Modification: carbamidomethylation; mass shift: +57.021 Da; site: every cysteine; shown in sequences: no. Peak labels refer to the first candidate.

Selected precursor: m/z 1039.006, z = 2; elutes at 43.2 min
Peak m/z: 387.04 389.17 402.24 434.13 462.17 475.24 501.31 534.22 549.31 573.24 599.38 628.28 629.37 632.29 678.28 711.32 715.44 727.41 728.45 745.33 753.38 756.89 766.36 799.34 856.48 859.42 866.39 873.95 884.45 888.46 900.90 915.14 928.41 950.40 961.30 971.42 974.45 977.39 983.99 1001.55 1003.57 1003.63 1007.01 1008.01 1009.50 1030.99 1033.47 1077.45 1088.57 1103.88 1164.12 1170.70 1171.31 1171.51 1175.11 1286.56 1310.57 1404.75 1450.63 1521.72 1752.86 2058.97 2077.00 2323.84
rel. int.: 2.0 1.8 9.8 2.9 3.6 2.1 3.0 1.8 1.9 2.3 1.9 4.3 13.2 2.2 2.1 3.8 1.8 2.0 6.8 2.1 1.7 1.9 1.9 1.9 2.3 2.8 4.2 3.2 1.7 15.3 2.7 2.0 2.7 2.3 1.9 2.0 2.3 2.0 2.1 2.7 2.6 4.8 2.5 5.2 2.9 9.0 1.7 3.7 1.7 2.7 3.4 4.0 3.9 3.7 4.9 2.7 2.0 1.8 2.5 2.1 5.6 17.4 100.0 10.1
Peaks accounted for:
402.24  y3+
462.17  b3+
501.31  y4+
629.37  y5+
728.45  y6+
799.34  b7-CH4SO+
888.46  y7+
977.39  b8+
1001.55  y8+
1171.51  b10-H2O+
Sequence: M[Oxidation]QWTNDANVLCVQVLNR
How sure: confident
Modifications: oxidation on M1 | Molecular formula: C87H141N27O28S2 | Monoisotopic mass: 2075.9881 Da | Matched intensity: 19% | Protein match: Peptidase family S9B, dipeptidylpeptidase IV domain protein (Fjoh_1419, A5FK22) | Species: Flavobacterium johnsoniae | Precursor neutral mass: 2075.997 Da | Residues the ladder does not order: M1-W3, T4-N8, L15-R17

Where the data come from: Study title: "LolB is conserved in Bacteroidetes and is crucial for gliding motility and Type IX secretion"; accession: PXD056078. Sample from Flavobacterium johnsoniae. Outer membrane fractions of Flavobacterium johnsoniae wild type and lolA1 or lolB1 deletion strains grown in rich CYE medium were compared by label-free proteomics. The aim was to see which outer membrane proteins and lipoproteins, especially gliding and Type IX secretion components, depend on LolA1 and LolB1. For digestion, trypsin was used. The spectra were recorded on timsTOF Pro.